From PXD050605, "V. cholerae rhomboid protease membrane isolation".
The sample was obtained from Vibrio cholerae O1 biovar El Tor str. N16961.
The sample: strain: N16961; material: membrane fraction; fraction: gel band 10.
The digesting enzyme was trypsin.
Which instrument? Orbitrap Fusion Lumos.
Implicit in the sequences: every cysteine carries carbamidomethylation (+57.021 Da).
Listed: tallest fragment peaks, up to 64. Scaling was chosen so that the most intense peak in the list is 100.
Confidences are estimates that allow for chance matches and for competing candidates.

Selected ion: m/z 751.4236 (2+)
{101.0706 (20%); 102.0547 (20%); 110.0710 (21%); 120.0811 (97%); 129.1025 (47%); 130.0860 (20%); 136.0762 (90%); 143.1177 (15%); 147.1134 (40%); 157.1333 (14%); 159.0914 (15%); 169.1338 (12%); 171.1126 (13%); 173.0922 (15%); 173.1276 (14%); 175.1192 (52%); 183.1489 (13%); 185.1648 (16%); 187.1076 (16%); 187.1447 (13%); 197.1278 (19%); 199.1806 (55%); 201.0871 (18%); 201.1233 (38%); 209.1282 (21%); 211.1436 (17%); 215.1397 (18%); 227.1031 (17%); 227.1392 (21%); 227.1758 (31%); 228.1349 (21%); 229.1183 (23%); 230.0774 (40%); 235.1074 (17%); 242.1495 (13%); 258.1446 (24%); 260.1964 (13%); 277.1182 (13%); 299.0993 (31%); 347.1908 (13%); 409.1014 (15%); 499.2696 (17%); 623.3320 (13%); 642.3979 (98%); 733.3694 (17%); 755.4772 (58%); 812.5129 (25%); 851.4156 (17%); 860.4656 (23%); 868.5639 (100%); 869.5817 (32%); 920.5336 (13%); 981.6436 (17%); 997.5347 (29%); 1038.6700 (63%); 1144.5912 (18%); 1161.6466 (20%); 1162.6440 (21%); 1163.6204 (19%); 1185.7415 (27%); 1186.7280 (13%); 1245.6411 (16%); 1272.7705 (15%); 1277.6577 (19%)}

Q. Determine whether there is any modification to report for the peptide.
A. The answer is no.

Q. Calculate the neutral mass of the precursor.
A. First m/z − 1.00728, then × 2: 1500.833 Da.

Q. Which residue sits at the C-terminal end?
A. Residue: arginine (R).

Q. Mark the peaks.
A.
| m/z | ion |
|---|---|
| 175.1192 | y1 +R |
| 642.3979 | y6 |
| 755.4772 | y7 +L |
| 868.5639 | y8 +L |
| 981.6436 | y9 +I |
| 1038.6700 | y10 +G |
| 1185.7415 | y11 +F |
| 1272.7705 | y12 +S |
| 230.0774 | b2 +ND |
| 299.0993 | b3-H2O |
| 258.1446 | int(SIG) |
| 120.0811 | imm F |

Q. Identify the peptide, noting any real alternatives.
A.
* NDSFGILLPSIGLR (very high, 99%)